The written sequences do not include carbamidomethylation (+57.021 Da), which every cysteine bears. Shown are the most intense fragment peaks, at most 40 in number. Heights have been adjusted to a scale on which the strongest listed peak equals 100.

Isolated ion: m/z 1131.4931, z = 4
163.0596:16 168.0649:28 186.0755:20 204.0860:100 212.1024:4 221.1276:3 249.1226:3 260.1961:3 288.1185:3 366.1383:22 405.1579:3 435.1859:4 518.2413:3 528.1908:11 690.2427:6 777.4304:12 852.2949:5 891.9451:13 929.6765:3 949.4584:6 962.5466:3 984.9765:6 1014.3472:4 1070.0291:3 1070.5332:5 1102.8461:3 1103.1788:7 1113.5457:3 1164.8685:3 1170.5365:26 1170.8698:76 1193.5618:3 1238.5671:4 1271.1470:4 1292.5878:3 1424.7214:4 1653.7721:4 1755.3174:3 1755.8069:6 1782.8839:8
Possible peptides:
- FTADMLQN(HexNAc2Hex5)CSGLADPNFGFEEGKPCFIIK, 90%
Chemical formula: C193H296N38O80S3
Calculated monoisotopic mass: 4521.9424 Da
Mass error: +0.2 ppm
Matched intensity: 87%
Peak labels:
y2: 260.20
y6: 777.43
y8: 962.55
y12: 1424.72
y15: 1782.88
y15^2: 891.95
y16^2: 949.46
y17^2: 984.98
y19^2: 1070.03
y20^2: 1113.55
y21^2: 1193.56
b2: 249.12
b4: 435.19
a2: 221.13
HexNAc-2H2O: 168.06
HexNAc-H2O: 186.08
HexNAc: 204.09
HexHexNAc: 366.14
Hex2HexNAc: 528.19
Y0^3: 1102.85
Y1^3: 1170.54
Y0^2: 1653.77
internal-PN: 212.10
internal-TAD: 288.12
internal-PCF: 405.16
internal-PCFI: 518.24
y19^2 13C: 1070.53
Y0^3 13C: 1103.18
Y1^3 13C: 1170.87

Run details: Protease used: trypsin. Fragmentation method: HCD.